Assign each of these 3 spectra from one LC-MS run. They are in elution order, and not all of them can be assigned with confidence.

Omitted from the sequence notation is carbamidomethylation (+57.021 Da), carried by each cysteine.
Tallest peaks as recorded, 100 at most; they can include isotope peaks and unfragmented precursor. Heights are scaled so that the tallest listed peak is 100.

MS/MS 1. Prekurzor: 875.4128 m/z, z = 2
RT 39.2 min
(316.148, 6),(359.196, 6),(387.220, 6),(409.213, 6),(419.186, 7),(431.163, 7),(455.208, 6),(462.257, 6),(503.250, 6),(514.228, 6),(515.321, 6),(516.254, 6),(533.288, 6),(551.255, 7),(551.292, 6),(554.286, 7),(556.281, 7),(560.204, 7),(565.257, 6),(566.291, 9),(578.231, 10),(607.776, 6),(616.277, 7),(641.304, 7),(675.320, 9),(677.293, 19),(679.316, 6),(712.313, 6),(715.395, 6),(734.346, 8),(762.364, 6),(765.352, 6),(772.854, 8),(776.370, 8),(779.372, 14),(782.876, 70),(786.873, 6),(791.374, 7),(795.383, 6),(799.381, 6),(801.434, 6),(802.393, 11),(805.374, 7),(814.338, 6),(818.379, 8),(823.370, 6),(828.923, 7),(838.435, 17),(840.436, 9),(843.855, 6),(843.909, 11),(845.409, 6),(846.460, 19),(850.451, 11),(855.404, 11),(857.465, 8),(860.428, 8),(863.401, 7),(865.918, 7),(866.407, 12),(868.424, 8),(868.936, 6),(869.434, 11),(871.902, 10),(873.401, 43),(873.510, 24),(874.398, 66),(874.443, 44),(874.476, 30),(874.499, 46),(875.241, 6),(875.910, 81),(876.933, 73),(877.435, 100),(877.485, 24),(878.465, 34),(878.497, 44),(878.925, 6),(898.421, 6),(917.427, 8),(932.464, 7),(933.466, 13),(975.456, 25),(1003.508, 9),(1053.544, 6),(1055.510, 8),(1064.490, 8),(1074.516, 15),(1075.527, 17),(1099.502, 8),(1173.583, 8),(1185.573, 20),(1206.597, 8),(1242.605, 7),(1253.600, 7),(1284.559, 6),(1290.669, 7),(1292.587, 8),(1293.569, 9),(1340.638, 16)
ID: none found

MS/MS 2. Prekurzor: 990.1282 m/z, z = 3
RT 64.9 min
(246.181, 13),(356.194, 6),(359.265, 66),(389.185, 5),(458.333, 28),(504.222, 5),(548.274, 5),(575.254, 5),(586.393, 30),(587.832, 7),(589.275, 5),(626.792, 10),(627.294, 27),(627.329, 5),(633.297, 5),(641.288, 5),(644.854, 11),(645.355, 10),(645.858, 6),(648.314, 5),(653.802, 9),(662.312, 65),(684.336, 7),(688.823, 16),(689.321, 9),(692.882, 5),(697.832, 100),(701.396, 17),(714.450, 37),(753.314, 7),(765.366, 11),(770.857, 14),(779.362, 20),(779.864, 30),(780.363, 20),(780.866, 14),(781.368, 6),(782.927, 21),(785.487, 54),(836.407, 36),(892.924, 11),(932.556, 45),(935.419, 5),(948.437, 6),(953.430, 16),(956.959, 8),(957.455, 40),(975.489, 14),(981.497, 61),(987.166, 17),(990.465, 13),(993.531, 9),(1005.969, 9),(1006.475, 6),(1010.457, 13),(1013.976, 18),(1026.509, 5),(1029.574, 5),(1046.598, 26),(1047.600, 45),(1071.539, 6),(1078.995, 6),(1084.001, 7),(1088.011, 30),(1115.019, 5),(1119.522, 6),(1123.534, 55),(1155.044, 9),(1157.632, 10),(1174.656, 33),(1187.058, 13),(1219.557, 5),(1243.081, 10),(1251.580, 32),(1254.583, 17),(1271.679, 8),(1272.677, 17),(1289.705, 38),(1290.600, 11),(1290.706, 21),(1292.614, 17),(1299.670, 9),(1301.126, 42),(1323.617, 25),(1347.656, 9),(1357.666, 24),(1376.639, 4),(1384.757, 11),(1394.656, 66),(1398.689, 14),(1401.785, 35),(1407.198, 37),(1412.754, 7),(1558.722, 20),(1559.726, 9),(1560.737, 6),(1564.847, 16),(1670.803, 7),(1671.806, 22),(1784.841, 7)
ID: SGMLAAEAAFGALHEGLNM(+15.99)NTYWDNLR
Certainty: very likely, 90%
What each peak is:
y(18)++ 1084.001
y(19)++ 1119.522
y(20)++ 1155.044
y(21)++ 1219.557
y(23)++ 1290.600
b(4) 389.185

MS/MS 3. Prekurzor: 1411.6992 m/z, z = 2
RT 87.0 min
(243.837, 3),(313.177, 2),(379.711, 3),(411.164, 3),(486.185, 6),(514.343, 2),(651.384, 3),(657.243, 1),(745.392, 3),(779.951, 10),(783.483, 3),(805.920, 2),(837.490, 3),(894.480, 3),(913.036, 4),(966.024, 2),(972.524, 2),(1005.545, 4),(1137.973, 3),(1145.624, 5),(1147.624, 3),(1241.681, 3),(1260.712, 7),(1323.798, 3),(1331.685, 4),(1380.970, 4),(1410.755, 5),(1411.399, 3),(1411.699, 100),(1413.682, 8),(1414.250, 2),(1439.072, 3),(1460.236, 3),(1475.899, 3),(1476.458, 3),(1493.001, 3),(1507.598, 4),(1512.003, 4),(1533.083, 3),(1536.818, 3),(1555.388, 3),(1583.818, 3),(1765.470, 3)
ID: unidentified

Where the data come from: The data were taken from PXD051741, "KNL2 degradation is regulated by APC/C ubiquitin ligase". The sample originates from Arabidopsis thaliana. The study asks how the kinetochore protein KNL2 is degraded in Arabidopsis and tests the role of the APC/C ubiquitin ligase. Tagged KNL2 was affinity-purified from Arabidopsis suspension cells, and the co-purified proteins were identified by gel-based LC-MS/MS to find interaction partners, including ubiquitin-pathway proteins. Experimental condition: extract: IgG bead affinity purification, in-gel tryptic digest. enzyme=trypsin. For these measurements the instrument was maXis.